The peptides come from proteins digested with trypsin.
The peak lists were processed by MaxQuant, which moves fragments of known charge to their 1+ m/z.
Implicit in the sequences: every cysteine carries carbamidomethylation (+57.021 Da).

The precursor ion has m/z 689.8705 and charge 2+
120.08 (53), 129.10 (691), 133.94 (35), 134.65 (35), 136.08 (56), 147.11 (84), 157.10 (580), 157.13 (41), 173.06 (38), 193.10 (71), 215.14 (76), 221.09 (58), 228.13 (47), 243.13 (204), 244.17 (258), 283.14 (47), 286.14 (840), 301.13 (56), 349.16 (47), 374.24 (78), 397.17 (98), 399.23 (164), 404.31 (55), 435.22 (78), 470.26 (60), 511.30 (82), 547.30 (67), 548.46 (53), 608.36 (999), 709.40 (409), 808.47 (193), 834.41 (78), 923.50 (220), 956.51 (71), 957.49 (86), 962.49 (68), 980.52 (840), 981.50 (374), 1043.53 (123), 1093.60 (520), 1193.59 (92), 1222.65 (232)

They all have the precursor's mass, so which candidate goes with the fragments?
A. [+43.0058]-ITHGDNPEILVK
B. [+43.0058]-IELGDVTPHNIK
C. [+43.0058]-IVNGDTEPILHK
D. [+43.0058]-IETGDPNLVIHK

B. How many b and y ions match? 3 for A, 14 for B, 3 for C and 6 for D.

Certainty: high
Labelled peaks: a1 at 129.10, y1 at 147.11, b1 at 157.10, internal-EL-CO at 215.14, internal-NI at 228.13, internal-EL at 243.13, b2 at 286.14, internal-PHN at 349.16, y3 at 374.24, b3 at 399.23, y4 at 511.30, y10²⁺ at 547.30, y5 at 608.36, y6 at 709.40, y7 at 808.47, y8 at 923.50, y9-H2O at 962.49, y9 at 980.52, y10 at 1093.60, y11 at 1222.65